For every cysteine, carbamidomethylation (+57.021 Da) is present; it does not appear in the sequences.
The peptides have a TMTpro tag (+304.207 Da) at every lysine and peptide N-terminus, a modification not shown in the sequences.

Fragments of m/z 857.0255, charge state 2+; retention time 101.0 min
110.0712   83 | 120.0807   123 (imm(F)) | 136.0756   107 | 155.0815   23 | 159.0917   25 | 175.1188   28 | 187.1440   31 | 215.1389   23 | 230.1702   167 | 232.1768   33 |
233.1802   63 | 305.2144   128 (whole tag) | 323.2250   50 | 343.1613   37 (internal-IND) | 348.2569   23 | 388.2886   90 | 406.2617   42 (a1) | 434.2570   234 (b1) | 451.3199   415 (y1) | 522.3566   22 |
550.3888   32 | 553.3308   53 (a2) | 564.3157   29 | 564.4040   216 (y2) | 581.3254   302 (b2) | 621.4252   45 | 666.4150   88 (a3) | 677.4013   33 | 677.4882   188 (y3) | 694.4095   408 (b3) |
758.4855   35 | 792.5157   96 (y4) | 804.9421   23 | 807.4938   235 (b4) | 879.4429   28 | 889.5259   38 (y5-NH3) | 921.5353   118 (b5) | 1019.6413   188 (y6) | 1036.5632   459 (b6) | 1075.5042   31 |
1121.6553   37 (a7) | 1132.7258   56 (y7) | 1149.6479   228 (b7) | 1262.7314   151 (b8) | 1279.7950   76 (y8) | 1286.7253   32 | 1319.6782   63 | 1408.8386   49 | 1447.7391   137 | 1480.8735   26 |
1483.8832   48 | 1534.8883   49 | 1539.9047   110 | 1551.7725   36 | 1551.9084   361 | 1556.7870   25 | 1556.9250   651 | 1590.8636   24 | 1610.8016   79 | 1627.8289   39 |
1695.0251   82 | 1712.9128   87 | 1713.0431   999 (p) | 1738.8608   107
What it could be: {"EFIINDILK": 0.99}
Chemical formula: C68[13C]14H135N13[15N]4O21
Matched intensity: 62%
Neutral mass: 1712.036 Da
Order not fixed by the main ion series: none

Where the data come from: Organism(s): Rattus norvegicus. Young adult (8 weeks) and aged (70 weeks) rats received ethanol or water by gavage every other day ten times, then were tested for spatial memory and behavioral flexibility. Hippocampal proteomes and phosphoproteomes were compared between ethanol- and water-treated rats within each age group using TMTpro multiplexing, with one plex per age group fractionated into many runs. Sample conditions: material: hippocampus; time: young adult (8 weeks old at start); tmt mix: ethanol gavage and water gavage rats; fraction: 8. The digest was prepared with trypsin. Source instrument: Q Exactive HF.